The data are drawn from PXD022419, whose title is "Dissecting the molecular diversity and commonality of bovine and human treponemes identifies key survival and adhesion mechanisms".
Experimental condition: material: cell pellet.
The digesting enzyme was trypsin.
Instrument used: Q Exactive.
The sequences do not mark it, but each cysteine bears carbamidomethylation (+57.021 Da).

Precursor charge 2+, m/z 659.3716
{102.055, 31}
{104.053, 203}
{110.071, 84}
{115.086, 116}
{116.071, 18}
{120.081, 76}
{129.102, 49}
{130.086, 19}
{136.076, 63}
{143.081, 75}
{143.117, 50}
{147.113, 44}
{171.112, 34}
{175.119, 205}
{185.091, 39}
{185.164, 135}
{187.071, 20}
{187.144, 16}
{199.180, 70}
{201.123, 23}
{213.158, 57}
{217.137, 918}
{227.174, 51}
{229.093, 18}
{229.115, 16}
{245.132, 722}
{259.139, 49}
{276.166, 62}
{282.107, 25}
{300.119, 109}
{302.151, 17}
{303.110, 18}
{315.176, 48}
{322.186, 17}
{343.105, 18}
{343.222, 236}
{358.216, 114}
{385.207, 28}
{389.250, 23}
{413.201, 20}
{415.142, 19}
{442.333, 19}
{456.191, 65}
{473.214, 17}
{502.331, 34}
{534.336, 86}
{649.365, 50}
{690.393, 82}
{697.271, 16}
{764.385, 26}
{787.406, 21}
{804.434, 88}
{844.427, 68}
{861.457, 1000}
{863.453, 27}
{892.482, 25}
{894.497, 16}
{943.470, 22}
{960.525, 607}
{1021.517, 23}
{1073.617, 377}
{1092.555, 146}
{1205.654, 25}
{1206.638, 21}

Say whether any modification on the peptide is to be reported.
The answer is no.

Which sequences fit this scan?
MLLVGNGMLITR
Certainty: almost certain, 99%

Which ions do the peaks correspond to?
104.053 imm M
175.119 y1
185.164 internal LV-28
199.180 internal LL-28
213.158 internal LV
217.137 a2
227.174 internal LL
229.093 internal GNG
245.132 b2
259.139 y2-17
276.166 y2
302.151 internal GML
303.110 internal NGM
358.216 b3
389.250 y3
502.331 y4
690.393 y6
787.406 y7-17
804.434 y7
844.427 y8-17
861.457 y8
960.525 y9
1073.617 y10

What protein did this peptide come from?
Selenium metabolism protein SsnA (HMPREF9195_02063, A0AA87NQC9, Treponema medium), residues 1 to 12.

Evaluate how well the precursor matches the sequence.
Calculation gives m/z 659.3727, hence an error of -1.7 ppm.

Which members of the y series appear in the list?
y1, y2, y3, y4, y6, y7, y8, y9 and y10.

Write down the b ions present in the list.
b2 and b3.